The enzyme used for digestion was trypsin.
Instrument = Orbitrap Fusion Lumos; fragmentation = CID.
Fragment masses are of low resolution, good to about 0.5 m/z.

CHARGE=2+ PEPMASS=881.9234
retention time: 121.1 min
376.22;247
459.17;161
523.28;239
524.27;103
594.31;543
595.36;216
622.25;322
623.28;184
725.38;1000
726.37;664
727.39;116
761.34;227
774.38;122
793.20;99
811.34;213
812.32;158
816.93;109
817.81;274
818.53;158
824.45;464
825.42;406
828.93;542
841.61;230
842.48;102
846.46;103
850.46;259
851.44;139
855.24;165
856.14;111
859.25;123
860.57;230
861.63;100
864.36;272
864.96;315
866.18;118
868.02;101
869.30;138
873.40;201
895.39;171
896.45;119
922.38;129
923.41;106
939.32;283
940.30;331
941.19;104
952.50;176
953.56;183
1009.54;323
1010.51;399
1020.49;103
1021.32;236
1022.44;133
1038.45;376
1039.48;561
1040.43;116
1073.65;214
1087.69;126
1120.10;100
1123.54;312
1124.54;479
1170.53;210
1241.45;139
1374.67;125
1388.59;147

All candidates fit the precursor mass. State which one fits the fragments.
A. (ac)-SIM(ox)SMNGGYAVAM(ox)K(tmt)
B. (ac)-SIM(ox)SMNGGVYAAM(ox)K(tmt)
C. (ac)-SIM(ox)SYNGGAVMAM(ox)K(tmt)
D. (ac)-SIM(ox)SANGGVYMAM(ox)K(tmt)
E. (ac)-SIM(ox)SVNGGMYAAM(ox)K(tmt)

Answer: C

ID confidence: confident, 99%
Peaks accounted for:
- 376.22: y(1)+
- 459.17: b(4)-H2O+
- 523.28: y(2)+
- 524.27: y(2)+ 13C
- 594.31: y(3)+
- 595.36: y(3)+ 13C
- 622.25: b(5)-H2O+
- 725.38: y(4)+
- 793.20: b(7)-H2O+
- 811.34: b(7)+
- 824.45: y(5)+
- 895.39: y(6)+
- 896.45: y(6)+ 13C
- 922.38: b(9)-NH3+
- 939.32: b(9)+
- 952.50: y(7)+
- 1009.54: y(8)+
- 1020.49: b(10)-H2O+
- 1021.32: b(10)-NH3+
- 1022.44: b(10)-NH3+ 13C
- 1038.45: b(10)+
- 1123.54: y(9)+